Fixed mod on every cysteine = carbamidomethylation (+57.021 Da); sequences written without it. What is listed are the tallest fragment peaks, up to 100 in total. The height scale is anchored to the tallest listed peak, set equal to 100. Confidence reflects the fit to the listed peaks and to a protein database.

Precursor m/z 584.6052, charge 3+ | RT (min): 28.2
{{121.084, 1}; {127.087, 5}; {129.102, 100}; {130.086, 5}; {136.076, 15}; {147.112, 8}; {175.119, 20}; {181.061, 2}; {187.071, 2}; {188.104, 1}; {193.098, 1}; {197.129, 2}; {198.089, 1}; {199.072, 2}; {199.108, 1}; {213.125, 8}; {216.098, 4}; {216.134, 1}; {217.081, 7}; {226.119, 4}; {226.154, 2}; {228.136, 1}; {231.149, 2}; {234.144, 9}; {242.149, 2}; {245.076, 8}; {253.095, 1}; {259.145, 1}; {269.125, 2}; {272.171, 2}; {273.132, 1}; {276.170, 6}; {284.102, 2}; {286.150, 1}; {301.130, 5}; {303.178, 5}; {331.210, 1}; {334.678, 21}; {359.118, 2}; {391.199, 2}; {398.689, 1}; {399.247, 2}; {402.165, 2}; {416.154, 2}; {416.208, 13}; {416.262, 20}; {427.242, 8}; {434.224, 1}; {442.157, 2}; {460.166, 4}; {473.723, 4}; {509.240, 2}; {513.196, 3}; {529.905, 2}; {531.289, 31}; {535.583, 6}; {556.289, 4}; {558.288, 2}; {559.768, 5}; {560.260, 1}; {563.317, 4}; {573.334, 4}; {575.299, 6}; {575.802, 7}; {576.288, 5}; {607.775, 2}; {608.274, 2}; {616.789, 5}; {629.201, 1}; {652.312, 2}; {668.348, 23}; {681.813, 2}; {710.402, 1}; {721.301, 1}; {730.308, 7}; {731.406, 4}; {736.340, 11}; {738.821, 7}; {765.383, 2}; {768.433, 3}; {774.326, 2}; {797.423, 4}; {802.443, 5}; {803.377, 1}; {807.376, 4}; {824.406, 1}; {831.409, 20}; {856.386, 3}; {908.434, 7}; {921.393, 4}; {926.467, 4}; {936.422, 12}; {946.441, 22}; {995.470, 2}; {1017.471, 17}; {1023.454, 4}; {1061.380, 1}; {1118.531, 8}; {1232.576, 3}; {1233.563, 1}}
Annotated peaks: 175.119 is y1, 303.178 is y2, 416.262 is y3, 531.289 is y4, 668.348 is y5, 334.678 is y5²⁺, 831.409 is y6, 416.208 is y6²⁺, 946.441 is y7, 473.723 is y7²⁺, 1017.471 is y8, 509.240 is y8²⁺, 1118.531 is y9, 559.768 is y9²⁺, 1232.576 is y10, 616.789 is y10²⁺, 738.821 is y12²⁺, 535.583 is y13³⁺, 276.170 is b2, 391.199 is b3, 921.393 is b8, 286.150 is y2-NH3, 607.775 is y10-H2O²⁺, 608.274 is y10-NH3²⁺, 730.308 is y12-NH3²⁺, 259.145 is b2-NH3, 187.071 is internal AD, 188.104 is internal NT-CO, 198.089 is internal NT-H2O, 216.098 is internal NT, 217.081 is internal DE-CO, 242.149 is internal LQ, 245.076 is internal DE, 253.095 is internal HD, 301.130 is internal YH, 359.118 is internal DEN, 402.165 is internal NTAD, 416.154 is internal DYH, 460.166 is internal DENT, 136.076 is immonium Y
ID: FKDENTADYHDLQR, probability 99%
Chemical formula: C75H110N22O27
Theoretical neutral mass: 1750.7911 Da
Mass error: +1.5 ppm
From protein: Uncharacterized protein (DPMN_116263, A0A9D4QTE2)
Protein positions: 42-55
Neutral mass: 1750.794 Da
Likely also present: RFPGYDAESK (2+), giving 147.112 is y1, 234.144 is y2, 434.224 is y4, 736.340 is b6, 807.376 is b7, 936.422 is b8, 1023.454 is b9

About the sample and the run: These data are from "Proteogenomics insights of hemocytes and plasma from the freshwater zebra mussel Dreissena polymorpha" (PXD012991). Sample: Dreissena polymorpha. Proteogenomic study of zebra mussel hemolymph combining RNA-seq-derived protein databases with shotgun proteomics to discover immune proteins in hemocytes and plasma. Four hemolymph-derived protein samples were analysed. Digestion was done with trypsin. The data come from Q Exactive.